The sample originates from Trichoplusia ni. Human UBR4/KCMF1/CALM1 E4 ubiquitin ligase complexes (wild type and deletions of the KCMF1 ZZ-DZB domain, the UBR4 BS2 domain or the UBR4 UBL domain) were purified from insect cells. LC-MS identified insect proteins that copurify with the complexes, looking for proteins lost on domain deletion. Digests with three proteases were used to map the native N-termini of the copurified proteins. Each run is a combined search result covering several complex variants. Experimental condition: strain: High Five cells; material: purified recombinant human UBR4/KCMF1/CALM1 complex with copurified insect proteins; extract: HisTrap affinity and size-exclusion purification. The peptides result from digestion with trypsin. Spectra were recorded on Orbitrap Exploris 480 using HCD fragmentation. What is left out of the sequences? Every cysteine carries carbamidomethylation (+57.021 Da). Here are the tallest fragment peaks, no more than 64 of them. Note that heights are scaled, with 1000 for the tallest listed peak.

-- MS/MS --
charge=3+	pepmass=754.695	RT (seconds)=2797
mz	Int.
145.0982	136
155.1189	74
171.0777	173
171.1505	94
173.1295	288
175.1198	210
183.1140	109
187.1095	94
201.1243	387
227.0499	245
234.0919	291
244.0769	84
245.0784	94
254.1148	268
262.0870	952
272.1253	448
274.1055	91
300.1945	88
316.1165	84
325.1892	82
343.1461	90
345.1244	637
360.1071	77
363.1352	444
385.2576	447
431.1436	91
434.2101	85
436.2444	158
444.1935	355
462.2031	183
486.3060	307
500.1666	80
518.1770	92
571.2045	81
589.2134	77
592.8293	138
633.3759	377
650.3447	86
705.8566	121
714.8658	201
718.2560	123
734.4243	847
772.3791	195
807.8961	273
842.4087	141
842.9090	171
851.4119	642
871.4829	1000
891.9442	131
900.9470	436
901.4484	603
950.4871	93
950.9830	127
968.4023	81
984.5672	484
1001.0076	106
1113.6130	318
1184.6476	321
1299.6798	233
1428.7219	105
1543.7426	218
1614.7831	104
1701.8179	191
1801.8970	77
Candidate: TCTVVSADEDAELHTFTPLR (0.99)
Modified residues: only the fixed ones
Elemental formula: C96H152N26O35S
Explained intensity: 86%
Bonds covered: 17 of 19
Organism: Trichoplusia ni
Marked peaks:
mz,ion
173.13,int TV-CO
175.12,y1
183.11,int TV-H2O
187.11,int VS
201.12,int TV
234.09,a2
244.08,b2-H2O
245.08,int DE
262.09,b2
274.11,int SAD
300.19,int TVV
316.12,int ADE
345.12,b3-H2O
360.11,int DED
363.14,b3
385.26,y3
431.14,int ADED
434.21,a4
436.24,y7++
444.19,b4-H2O
462.20,b4
486.31,y4
592.83,y10++
633.38,y5
650.34,y11++
705.86,y12-H2O++
714.87,y12++
734.42,y6
772.38,y13++
807.90,y14++
842.41,y15-H2O++
842.91,y15-H2O++ 13C
851.41,y15++
871.48,y7
891.94,y16-H2O++
900.95,y16++
901.45,y16++ 13C
950.49,y17++
950.98,y17++ 13C
984.57,y8
1001.01,y18++
1113.61,y9
1184.65,y10
1299.68,y11
1428.72,y12
1543.74,y13
1614.78,y14
1701.82,y15